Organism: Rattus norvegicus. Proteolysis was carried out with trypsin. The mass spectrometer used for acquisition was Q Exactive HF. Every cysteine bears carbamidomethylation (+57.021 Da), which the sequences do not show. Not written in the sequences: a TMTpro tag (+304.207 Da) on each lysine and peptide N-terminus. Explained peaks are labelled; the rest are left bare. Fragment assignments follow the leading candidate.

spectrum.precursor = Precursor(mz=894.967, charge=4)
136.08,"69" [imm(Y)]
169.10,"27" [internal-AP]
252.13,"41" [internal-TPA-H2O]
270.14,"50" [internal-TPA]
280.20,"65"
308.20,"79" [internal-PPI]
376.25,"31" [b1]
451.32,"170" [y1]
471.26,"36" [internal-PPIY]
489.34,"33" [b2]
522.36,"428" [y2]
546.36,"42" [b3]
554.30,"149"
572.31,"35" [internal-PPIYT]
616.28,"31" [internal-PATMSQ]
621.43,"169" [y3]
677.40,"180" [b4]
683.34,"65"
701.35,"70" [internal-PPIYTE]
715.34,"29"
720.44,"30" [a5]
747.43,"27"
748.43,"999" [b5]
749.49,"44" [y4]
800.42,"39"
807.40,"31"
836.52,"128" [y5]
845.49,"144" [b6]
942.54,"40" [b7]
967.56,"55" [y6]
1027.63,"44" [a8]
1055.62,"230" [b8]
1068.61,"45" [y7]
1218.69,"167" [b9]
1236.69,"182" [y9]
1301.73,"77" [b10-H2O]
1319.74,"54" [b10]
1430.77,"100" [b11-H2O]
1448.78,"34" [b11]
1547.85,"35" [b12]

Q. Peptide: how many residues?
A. Peptide length = 28 residues.

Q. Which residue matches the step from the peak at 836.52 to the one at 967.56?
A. The peaks are 131.04 apart, matching methionine (M) with residue mass 131.04.

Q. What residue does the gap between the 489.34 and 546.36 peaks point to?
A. The peaks are 57.02 apart, matching glycine (G) with residue mass 57.02.

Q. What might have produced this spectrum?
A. {"AIGMAPPIYTEVLEYDDGTPATMSQVAK": "very high, 99%"}